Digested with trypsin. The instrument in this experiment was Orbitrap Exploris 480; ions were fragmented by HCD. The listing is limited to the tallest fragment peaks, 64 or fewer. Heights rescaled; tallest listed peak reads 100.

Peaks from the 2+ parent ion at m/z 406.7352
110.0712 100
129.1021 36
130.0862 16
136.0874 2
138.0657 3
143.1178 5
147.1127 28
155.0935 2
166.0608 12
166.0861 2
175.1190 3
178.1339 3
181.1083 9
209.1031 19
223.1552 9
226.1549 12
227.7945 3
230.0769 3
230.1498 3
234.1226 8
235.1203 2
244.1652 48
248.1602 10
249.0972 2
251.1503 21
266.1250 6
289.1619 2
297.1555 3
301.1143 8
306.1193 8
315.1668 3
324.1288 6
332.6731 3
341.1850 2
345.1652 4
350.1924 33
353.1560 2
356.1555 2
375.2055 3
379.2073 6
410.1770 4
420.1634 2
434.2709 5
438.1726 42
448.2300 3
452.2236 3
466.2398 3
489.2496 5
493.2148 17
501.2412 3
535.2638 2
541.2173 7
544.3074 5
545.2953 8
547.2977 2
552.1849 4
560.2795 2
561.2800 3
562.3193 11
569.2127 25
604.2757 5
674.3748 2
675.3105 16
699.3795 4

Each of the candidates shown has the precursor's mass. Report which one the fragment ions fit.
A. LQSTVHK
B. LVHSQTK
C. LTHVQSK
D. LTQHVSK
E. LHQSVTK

E

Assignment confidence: 99%
Ions assigned:
m/z 147.1127: y1
m/z 248.1602: y2
m/z 562.3193: y5
m/z 699.3795: y6
m/z 350.1924: y6(2+)
m/z 251.1503: b2
m/z 379.2073: b3
m/z 466.2398: b4
m/z 129.1021: y1-H2O
m/z 130.0862: y1-NH3
m/z 230.1498: y2-H2O
m/z 544.3074: y5-H2O
m/z 545.2953: y5-NH3
m/z 341.1850: y6-H2O(2+)
m/z 448.2300: b4-H2O
m/z 547.2977: b5-H2O
m/z 223.1552: a2
m/z 266.1250: int HQ
m/z 297.1555: int QSV-H2O
m/z 315.1668: int QSV
m/z 353.1560: int HQS
m/z 452.2236: int HQSV
m/z 110.0712: imm(H)
Further peaks fit a co-eluting peptide: HADNMPK, charge 2, m/z 406.69; its peaks: b2 209.1031, y2 244.1652, b3 324.1288, y3 375.2055, b4 438.1726, y4 489.2496, b5 569.2127, y5 604.2757, y6 675.3105